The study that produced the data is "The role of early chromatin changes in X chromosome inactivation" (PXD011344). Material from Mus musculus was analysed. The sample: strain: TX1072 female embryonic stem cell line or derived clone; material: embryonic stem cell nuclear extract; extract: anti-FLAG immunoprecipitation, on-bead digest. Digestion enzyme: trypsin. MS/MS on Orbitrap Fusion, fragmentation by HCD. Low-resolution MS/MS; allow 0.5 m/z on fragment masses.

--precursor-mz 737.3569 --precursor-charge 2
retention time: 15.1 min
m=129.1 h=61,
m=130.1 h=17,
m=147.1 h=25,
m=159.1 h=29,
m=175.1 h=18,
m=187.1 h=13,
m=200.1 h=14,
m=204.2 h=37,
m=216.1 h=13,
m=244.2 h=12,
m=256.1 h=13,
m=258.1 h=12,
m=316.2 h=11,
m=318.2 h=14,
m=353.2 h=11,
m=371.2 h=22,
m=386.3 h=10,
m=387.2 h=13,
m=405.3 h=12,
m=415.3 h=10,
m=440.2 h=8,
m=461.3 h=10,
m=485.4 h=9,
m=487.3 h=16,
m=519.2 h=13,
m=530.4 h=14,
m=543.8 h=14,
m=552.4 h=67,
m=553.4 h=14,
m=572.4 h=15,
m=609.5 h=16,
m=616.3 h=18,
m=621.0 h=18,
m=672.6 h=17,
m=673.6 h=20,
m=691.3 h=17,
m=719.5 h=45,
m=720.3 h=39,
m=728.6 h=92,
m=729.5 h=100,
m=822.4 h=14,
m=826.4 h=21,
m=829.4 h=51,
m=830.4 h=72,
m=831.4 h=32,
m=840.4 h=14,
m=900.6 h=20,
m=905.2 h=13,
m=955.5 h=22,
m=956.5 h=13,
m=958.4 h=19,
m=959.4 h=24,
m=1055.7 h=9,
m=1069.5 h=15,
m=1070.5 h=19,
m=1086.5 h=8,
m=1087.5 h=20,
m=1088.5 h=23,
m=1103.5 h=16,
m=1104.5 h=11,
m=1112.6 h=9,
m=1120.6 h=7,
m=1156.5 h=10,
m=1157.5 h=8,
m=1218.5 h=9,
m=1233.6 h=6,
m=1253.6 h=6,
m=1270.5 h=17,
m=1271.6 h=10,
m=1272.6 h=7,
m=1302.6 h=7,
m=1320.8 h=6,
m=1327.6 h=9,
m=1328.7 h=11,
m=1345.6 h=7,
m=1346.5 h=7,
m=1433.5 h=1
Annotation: y1-H2O 129.1, y1 147.1, immonium W 159.1, y2-NH3 187.1, y2 204.2, b3 256.1, y3 318.2, b4-H2O 353.2, b4 371.2, y4-H2O 387.2, y4 405.3, y5 519.2, y9++ 552.4, p-H2O++ 728.6, b7 826.4, b8 955.5, b8 13C 956.5, b9 1069.5, y9-NH3 1086.5, y9 1103.5, y9 13C 1104.5, b10 1156.5, b10 13C 1157.5, y10 1218.5, b11-NH3 1253.6, b11 1270.5, b11 13C 1271.6, y11-NH3 1302.6, b12 1327.6
Candidate: GPTDWRLENSNGK [almost certain, 99%]
Chemical formula: C62H96N20O22
Monoisotopic mass: 1472.7008 Da
Explained intensity: 40%
Backbone bonds with an ion: 8 of 12
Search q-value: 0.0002
Measured neutral mass: 1472.699 Da